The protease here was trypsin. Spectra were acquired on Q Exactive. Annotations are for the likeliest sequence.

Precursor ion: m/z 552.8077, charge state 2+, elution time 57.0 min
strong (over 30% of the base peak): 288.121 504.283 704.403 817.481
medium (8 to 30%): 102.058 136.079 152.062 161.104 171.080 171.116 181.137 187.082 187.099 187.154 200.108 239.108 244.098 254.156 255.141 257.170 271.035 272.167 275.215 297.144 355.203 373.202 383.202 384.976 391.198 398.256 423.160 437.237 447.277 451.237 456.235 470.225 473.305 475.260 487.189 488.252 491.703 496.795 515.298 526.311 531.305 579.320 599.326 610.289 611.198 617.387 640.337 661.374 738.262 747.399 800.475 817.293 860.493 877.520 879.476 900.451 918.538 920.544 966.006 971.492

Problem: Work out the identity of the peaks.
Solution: 391.198 (y3 +SER), 504.283 (y4 +I), 704.403 (y6 +SL), 817.481 (y7 +L), 918.538 (y8 +T), 288.121 (b3 +GET), 383.202 (b4-H2O), 470.225 (b5-H2O), 102.058 (imm(E))

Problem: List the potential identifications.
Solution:
1. GETLSLISER (prob. 99%)

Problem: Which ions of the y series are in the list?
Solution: y3, y4, y6, y7 and y8.

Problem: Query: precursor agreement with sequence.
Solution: That is an error of +16.8 ppm, since the calculated m/z is 552.7984.

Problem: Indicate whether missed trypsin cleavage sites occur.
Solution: There are none.